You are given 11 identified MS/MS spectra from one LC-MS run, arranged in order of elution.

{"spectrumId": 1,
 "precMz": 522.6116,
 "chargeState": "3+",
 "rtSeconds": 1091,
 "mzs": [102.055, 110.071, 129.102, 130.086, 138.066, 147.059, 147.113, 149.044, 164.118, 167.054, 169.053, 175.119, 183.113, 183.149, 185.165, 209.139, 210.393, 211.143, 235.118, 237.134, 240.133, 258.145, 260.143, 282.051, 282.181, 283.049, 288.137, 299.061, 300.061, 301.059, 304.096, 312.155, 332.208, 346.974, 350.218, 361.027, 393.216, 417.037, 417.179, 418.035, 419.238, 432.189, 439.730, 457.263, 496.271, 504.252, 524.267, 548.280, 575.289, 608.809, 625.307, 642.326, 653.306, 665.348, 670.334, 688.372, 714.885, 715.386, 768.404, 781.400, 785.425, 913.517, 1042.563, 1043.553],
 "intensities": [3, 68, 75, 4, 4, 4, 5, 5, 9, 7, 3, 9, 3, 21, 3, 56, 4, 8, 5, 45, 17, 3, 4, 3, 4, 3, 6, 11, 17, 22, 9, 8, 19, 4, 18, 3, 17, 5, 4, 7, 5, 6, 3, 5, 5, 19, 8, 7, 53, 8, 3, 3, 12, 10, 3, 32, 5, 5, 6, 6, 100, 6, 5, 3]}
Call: HVIC[+71.0371]EKPLASNQR
Probability correct: 90%
Assigned peaks: 175.119 = y1 +R, 504.252 = y4 +SNQ, 575.289 = y5 +A, 688.372 = y6 +L, 785.425 = y7 +P, 393.216 = y7^2, 913.517 = y8 +K, 457.263 = y8^2, 1042.563 = y9 +E, 608.809 = y10^2 +C[+71.0371], 665.348 = y11^2 +I, 714.885 = y12^2 +V, 237.134 = b2 +HV, 350.218 = b3 +I, 524.267 = b4 +C[+71.0371], 653.306 = b5 +E, 781.400 = b6 +K, 439.730 = b7^2 +P, 496.271 = b8^2 +L, 768.404 = y7-NH3, 332.208 = b3-H2O, 209.139 = a2, 625.307 = a5, 183.149 = int(PL-CO), 211.143 = int(PL), 240.133 = int(EK-H2O), 258.145 = int(EK), 260.143 = int(IC[+71.0371]-CO), 282.181 = int(PLA), 288.137 = int(IC[+71.0371]), 304.096 = int(C[+71.0371]E), 417.179 = int(IC[+71.0371]E), 432.189 = int(C[+71.0371]EK), 102.055 = Imm-E, 110.071 = Imm-H, 715.386 = y12^2 iso1

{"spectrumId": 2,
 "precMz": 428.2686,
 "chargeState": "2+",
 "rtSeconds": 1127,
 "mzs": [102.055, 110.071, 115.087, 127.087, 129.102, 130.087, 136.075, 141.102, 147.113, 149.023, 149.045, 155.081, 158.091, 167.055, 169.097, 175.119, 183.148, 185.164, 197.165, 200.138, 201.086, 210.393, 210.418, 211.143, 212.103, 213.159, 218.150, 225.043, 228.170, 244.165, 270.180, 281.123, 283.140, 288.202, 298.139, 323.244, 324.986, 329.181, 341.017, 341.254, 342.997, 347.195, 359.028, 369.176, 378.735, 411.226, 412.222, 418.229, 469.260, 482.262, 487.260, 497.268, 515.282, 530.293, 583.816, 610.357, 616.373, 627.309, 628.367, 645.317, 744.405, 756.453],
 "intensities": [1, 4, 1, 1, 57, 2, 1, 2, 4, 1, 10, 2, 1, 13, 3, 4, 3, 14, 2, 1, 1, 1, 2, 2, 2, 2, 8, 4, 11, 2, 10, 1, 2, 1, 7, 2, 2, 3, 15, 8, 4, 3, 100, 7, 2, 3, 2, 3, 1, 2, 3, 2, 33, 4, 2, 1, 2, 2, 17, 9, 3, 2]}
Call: VKIPAEAK
Probability correct: 99%
Modified residues: none
Mass error: +0.1 ppm
Assigned peaks: 147.113 = y1 +K, 218.150 = y2 +A, 347.195 = y3 +E, 418.229 = y4 +A, 515.282 = y5 +P, 628.367 = y6 +I, 378.735 = y7^2 +K, 228.170 = b2 +VK, 341.254 = b3 +I, 129.102 = y1-H2O, 130.087 = y1-NH3, 200.138 = y2-H2O, 329.181 = y3-H2O, 497.268 = y5-H2O, 610.357 = y6-H2O, 211.143 = b2-NH3, 323.244 = b3-H2O, 298.139 = int(PAE), 369.176 = int(PAEA), 411.226 = int(IPAE), 102.055 = Imm-E

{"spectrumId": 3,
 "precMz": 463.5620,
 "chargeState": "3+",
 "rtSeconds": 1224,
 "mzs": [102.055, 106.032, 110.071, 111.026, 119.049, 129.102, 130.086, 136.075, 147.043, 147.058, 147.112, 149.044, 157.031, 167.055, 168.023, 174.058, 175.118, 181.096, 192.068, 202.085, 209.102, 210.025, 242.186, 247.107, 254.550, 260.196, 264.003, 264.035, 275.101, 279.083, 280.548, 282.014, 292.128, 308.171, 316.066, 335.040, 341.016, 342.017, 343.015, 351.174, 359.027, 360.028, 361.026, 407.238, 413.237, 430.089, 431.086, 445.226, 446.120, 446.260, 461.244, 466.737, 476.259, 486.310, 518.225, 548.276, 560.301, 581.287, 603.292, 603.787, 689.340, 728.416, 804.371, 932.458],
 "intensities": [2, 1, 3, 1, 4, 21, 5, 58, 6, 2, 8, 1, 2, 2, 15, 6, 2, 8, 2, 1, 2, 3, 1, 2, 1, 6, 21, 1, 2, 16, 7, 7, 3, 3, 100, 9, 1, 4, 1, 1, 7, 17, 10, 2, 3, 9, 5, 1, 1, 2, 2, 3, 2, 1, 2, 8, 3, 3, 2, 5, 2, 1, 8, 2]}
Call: AHVVC[+71.0371]PYSNATR
Probability correct: 90%
Assigned peaks: 175.118 = y1 +R, 461.244 = y4 +NAT, 548.276 = y5 +S, 209.102 = b2 +AH, 308.171 = b3 +V, 407.238 = b4 +V, 581.287 = b5 +C[+71.0371], 110.071 = Imm-H, 136.075 = Imm-Y
Looks chimeric with: YQYKDENGELK, charge 3, m/z 462.89; its peaks: 147.112 = y1, 260.196 = y2, 292.128 = b2, 446.260 = y4, 560.301 = y5, 689.340 = y6, 804.371 = y7, 932.458 = y8

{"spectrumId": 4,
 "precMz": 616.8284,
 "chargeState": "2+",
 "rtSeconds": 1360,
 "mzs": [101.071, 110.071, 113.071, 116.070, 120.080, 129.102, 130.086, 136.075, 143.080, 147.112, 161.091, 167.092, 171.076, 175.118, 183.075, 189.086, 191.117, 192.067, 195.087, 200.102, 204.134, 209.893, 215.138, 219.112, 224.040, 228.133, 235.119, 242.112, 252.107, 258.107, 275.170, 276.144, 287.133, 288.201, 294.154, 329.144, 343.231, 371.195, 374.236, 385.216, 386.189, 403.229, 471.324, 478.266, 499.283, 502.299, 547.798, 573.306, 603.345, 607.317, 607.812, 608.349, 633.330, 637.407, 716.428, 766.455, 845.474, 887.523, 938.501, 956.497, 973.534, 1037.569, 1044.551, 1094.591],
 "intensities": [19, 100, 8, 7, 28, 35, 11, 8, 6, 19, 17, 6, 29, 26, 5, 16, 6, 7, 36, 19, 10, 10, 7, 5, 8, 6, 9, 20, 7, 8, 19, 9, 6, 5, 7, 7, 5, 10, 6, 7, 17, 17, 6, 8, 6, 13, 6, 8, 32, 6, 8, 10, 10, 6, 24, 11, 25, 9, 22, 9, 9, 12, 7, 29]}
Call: TSAQEITVQAGK
Probability correct: 99%
Modified residues: none
Mass error: +1.1 ppm
Assigned peaks: 147.112 = y1 +K, 204.134 = y2 +G, 275.170 = y3 +A, 403.229 = y4 +Q, 502.299 = y5 +V, 603.345 = y6 +T, 716.428 = y7 +I, 845.474 = y8 +E, 973.534 = y9 +Q, 1044.551 = y10 +A, 189.086 = b2 +TS, 129.102 = y1-H2O, 130.086 = y1-NH3, 385.216 = y4-H2O, 956.497 = y9-NH3, 478.266 = y9-H2O^2, 171.076 = b2-H2O, 242.112 = b3-H2O, 161.091 = a2, 607.812 = prec-H2O^2, 287.133 = int(SAQ), 329.144 = int(AQE), 101.071 = Imm-Q
Looks chimeric with: HGVGDEHIVLR, charge 2, m/z 616.33; its peaks: 175.118 = y1, 195.087 = b2, 288.201 = y2, 294.154 = b3, 766.455 = y6, 938.501 = y8, 1037.569 = y9, 1094.591 = y10

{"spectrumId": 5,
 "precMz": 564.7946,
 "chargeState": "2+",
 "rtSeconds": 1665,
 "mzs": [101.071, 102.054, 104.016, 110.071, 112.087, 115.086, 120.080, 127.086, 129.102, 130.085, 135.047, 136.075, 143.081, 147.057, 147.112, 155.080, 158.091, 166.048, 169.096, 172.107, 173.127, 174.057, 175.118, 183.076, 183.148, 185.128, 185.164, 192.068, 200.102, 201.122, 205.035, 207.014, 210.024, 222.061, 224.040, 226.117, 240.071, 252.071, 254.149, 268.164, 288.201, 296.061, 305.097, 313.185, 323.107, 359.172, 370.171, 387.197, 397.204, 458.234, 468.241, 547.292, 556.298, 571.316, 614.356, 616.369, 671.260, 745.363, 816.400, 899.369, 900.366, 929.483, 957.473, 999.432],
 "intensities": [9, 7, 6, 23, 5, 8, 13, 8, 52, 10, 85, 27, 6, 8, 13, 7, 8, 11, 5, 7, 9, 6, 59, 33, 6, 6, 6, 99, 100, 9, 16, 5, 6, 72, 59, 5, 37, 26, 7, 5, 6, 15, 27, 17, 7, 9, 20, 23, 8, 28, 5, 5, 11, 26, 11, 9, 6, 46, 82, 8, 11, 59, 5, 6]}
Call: AQIAC[+71.0371]LAPDR
Probability correct: 90%
Assigned peaks: 175.118 = y1 +R, 387.197 = y3 +PD, 458.234 = y4 +A, 571.316 = y5 +L, 745.363 = y6 +C[+71.0371], 816.400 = y7 +A, 929.483 = y8 +I, 200.102 = b2 +AQ, 313.185 = b3 +I, 158.091 = y1-NH3, 370.171 = y3-NH3, 183.076 = b2-NH3, 172.107 = a2, 359.172 = int(IAC[+71.0371]), 397.204 = int(LAPD), 101.071 = Imm-Q, 112.087 = Imm-R-NH3

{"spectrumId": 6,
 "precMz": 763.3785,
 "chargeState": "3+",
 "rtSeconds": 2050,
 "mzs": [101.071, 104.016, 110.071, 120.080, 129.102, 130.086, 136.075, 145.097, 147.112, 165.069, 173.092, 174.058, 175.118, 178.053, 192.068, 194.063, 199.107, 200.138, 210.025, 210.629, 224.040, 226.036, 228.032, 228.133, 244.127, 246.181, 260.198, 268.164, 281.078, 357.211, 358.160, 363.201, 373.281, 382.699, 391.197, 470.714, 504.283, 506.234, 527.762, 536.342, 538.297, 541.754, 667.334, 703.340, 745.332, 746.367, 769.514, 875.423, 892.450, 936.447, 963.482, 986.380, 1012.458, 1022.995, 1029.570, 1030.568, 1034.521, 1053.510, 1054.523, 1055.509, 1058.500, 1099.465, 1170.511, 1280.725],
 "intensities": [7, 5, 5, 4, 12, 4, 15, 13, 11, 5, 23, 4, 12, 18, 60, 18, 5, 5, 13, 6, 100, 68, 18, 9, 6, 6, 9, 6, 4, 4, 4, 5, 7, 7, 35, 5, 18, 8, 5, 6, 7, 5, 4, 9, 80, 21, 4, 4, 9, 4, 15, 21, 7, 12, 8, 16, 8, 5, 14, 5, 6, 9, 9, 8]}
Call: TAAPSRPSWDNAAAQPELSYR
Probability correct: 90%
Modified residues: none
Mass error: +6.8 ppm
Assigned peaks: 175.118 = y1 +R, 538.297 = y4 +LSY, 667.334 = y5 +E, 382.699 = y6^2 +P, 892.450 = y7 +Q, 963.482 = y8 +A, 1034.521 = y9 +A, 1022.995 = y18^2, 1058.500 = y19^2 +A, 173.092 = b2 +TA, 244.127 = b3 +A, 875.423 = y7-NH3, 145.097 = a2, 101.071 = Imm-Q, 136.075 = Imm-Y

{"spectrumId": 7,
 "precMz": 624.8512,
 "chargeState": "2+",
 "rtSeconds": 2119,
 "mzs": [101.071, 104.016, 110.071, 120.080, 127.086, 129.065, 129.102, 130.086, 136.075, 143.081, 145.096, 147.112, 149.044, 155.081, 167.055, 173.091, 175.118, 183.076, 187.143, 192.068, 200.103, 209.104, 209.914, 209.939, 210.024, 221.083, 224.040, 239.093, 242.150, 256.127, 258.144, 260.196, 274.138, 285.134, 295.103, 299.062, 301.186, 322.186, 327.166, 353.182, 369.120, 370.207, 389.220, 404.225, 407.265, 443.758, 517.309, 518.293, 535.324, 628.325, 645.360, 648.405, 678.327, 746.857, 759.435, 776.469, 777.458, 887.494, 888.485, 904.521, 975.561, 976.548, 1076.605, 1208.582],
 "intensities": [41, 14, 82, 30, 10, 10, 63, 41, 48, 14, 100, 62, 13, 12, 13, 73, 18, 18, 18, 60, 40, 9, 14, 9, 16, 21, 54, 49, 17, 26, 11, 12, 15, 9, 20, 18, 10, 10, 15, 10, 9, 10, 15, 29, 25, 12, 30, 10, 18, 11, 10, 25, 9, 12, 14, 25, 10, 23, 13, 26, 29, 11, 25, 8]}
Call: TATAQQLQFIK
Probability correct: 99%
Modified residues: none
Mass error: +0.4 ppm
Assigned peaks: 147.112 = y1 +K, 260.196 = y2 +I, 407.265 = y3 +F, 535.324 = y4 +Q, 648.405 = y5 +L, 776.469 = y6 +Q, 904.521 = y7 +Q, 975.561 = y8 +A, 1076.605 = y9 +T, 173.091 = b2 +TA, 274.138 = b3 +T, 129.102 = y1-H2O, 130.086 = y1-NH3, 517.309 = y4-H2O, 518.293 = y4-NH3, 759.435 = y6-NH3, 887.494 = y7-NH3, 155.081 = b2-H2O, 256.127 = b3-H2O, 327.166 = b4-H2O, 145.096 = a2, 370.207 = int(QQL), 389.220 = int(LQF), 101.071 = Imm-Q, 120.080 = Imm-F

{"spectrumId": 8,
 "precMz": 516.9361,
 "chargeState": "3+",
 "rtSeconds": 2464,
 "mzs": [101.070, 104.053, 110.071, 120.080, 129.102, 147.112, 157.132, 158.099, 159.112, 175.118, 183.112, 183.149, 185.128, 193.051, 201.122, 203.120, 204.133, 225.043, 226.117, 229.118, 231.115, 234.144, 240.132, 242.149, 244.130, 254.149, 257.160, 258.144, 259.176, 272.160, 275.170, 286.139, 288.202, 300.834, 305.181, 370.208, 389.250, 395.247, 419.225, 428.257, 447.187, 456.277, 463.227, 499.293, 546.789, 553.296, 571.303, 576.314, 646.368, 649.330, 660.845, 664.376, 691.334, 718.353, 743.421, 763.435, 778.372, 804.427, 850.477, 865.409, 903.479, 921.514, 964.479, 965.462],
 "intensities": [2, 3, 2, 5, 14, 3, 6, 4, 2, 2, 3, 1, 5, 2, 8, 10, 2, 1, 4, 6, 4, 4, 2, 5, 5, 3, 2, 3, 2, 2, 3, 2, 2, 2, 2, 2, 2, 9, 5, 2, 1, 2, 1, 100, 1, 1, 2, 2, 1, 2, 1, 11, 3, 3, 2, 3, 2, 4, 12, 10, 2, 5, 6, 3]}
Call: IDLDKVSEMVNASK
Probability correct: 99%
Modified residues: none
Mass error: -0.0 ppm
Assigned peaks: 147.112 = y1 +K, 234.144 = y2 +S, 305.181 = y3 +A, 419.225 = y4 +N, 649.330 = y6 +MV, 778.372 = y7 +E, 865.409 = y8 +S, 964.479 = y9 +V, 546.789 = y10^2 +K, 660.845 = y12^2 +LD, 718.353 = y13^2 +D, 229.118 = b2 +ID, 129.102 = y1-H2O, 201.122 = a2, 104.053 = Imm-M

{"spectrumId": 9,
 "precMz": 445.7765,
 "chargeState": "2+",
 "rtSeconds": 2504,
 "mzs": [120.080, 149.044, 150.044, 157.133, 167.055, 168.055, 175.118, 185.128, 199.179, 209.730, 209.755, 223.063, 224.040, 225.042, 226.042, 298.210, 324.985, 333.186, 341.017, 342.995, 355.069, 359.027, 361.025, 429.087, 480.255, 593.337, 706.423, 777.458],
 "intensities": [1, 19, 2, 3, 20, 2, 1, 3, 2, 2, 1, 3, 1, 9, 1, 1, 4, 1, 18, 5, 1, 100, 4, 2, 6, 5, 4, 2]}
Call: LAIIFASR
Probability correct: 90%
Modified residues: none
Mass error: -0.1 ppm
Assigned peaks: 175.118 = y1 +R, 333.186 = y3 +AS, 480.255 = y4 +F, 593.337 = y5 +I, 706.423 = y6 +I, 777.458 = y7 +A, 185.128 = b2 +LA, 298.210 = b3 +I, 157.133 = a2, 120.080 = Imm-F

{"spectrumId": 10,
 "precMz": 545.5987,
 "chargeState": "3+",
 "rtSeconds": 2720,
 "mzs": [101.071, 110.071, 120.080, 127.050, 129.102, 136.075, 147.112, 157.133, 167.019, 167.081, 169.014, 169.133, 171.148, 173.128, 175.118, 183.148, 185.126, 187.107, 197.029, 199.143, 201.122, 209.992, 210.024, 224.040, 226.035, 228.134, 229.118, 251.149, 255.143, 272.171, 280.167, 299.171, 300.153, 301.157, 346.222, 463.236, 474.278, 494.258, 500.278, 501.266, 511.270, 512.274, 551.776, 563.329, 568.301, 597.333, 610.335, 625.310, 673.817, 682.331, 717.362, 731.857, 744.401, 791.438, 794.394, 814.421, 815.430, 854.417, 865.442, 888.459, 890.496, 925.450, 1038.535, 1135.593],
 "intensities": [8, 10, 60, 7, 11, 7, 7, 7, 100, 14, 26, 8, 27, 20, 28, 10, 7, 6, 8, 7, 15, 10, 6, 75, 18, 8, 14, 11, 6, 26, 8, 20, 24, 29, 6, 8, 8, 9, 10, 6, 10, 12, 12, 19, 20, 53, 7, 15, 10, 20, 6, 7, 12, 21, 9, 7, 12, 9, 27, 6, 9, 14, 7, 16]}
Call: GDVNFDELADDLRR
Probability correct: 99%
Modified residues: none
Mass error: +2.8 ppm
Assigned peaks: 175.118 = y1 +R, 280.167 = y4^2 +DLR, 494.258 = y8^2, 551.776 = y9^2 +D, 625.310 = y10^2 +F, 682.331 = y11^2 +N, 673.817 = y11-NH3^2, 120.080 = Imm-F

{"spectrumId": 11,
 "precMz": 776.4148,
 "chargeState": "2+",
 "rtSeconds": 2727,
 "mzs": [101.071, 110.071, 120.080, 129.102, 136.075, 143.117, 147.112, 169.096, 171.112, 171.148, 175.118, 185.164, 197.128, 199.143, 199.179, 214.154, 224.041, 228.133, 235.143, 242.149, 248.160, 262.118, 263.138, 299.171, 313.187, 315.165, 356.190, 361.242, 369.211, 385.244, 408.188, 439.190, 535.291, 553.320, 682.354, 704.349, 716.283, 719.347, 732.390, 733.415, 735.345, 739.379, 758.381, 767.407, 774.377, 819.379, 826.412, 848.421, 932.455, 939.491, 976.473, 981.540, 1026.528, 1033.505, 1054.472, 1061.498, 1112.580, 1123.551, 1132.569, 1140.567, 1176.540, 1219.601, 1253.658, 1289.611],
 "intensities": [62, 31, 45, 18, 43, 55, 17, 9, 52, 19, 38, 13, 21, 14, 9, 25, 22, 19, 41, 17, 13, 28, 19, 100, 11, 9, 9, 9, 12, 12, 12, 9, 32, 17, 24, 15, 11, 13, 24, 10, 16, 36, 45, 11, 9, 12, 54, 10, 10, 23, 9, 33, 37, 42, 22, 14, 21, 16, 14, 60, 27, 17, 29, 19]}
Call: AVQINSLSGFC[+71.0371]LTK
Probability correct: 90%
Assigned peaks: 147.112 = y1 +K, 248.160 = y2 +T, 361.242 = y3 +L, 535.291 = y4 +C[+71.0371], 682.354 = y5 +F, 739.379 = y6 +G, 826.412 = y7 +S, 939.491 = y8 +L, 1026.528 = y9 +S, 1140.567 = y10 +N, 1253.658 = y11 +I, 171.112 = b2 +AV, 299.171 = b3 +Q, 129.102 = y1-H2O, 1123.551 = y10-NH3, 732.390 = y13-NH3^2, 143.117 = a2, 767.407 = prec-H2O^2, 214.154 = int(QI-CO), 228.133 = int(VQ), 242.149 = int(QI), 315.165 = int(INS), 356.190 = int(QIN), 101.071 = Imm-Q, 120.080 = Imm-F

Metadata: The protein sample was treated with trypsin for digestion. Instrument for these spectra: Q Exactive HF.